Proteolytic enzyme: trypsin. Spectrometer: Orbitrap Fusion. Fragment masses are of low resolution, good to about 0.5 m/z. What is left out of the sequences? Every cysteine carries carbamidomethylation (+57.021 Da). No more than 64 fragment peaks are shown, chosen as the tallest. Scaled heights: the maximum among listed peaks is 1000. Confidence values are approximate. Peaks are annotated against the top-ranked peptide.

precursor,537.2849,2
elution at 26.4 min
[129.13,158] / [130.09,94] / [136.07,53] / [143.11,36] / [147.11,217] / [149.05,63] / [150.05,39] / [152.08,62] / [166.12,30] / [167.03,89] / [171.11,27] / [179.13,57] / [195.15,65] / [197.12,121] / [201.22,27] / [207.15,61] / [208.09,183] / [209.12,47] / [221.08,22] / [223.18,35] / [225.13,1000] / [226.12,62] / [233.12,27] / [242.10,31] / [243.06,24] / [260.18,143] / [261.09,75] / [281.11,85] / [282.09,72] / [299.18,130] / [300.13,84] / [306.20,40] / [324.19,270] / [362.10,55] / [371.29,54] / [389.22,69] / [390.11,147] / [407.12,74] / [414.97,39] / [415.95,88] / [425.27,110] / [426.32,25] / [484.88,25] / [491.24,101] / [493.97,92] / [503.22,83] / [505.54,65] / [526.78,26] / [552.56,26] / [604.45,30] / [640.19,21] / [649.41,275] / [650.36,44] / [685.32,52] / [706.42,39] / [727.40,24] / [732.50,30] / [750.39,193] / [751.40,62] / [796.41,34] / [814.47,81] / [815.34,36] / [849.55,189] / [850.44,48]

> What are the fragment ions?
y(1) +K	147.11
y(2) +L	260.18
y(3) +E	389.22
y(5) +PY	649.41
y(6) +T	750.39
y(7) +V	849.55
y(8)^2+ +H	493.97
b(2) +SH	225.13
b(3) +V	324.19
b(4) +T	425.27
b(6) +PY	685.32
b(7) +E	814.47
y(1)-H2O	129.13
y(3)-H2O	371.29
y(6)-H2O	732.50
b(2)-H2O	207.15
b(2)-NH3	208.09
b(3)-H2O	306.20
b(7)-H2O	796.41
a(2)	197.12
immonium Y	136.07
b(4) isotope	426.32
y(5) isotope	650.36
y(6) isotope	751.40
b(7) isotope	815.34
y(7) isotope	850.44

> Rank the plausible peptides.
1. SHVTPYELK, probability 0.99

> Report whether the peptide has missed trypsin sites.
It has none.